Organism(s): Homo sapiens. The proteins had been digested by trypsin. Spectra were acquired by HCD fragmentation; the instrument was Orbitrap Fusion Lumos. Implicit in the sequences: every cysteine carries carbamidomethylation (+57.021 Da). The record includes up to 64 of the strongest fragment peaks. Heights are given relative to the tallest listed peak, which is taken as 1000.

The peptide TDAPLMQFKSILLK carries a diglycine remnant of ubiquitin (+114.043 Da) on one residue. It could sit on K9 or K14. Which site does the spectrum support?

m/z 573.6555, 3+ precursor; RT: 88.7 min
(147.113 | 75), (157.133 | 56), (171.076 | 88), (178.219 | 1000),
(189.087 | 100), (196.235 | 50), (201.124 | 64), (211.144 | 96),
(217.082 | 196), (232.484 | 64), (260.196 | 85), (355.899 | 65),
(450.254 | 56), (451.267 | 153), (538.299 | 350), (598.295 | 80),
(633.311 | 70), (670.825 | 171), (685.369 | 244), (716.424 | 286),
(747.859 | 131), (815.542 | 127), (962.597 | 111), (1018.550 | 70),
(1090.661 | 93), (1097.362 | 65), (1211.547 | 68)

The location is K9: TDAPLMQFK(gg)SILLK. Take y1 at 147.113 and y2 at 260.196: this evidence fits K9 and not K14.

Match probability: 0.99
What each peak is:
147.113 → y1
189.087 → a2
217.082 → b2
260.196 → y2
716.424 → y11++
815.542 → y6
962.597 → y7
1090.661 → y8